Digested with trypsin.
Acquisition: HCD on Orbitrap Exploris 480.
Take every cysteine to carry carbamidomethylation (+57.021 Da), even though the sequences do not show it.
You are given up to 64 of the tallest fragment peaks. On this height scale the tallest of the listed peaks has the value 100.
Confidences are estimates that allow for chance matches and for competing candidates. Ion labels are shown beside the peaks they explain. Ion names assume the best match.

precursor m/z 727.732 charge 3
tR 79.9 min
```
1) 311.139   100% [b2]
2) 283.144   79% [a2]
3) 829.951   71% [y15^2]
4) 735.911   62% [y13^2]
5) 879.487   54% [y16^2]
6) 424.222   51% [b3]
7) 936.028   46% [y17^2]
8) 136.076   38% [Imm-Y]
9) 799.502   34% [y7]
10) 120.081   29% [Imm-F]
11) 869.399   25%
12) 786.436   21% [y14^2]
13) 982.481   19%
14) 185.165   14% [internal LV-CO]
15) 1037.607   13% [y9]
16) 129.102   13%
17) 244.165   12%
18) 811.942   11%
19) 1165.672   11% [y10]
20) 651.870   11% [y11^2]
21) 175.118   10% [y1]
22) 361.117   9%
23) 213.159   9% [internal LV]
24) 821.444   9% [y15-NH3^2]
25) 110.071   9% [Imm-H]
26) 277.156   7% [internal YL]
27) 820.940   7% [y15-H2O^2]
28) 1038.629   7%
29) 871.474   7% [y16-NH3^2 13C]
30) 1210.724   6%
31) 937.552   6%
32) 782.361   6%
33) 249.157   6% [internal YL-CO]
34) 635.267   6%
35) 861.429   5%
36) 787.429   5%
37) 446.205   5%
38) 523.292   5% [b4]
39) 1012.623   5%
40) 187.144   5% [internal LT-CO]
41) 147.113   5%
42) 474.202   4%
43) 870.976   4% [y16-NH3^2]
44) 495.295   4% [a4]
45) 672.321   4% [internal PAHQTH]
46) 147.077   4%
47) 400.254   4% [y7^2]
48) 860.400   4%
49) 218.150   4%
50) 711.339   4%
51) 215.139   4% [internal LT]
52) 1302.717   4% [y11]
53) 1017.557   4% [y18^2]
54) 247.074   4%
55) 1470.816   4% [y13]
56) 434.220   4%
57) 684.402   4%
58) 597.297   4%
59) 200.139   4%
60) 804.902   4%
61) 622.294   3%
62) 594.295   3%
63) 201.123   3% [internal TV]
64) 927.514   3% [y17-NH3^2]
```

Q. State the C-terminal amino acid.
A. R (arginine).

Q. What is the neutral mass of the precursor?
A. By the relation M = (m/z − 1.00728) × 3, M is 2180.174 Da.

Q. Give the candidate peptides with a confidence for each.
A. {"FYLVSTPAHQTHPTVLLTR": "99%"}
Probably mixed in: MDNLLSANYTDAK/2 at m/z 728.34, with y1 147.113, y2 218.150, b2 247.074, b3 361.117, b4 474.202, y8 869.399, y9 982.481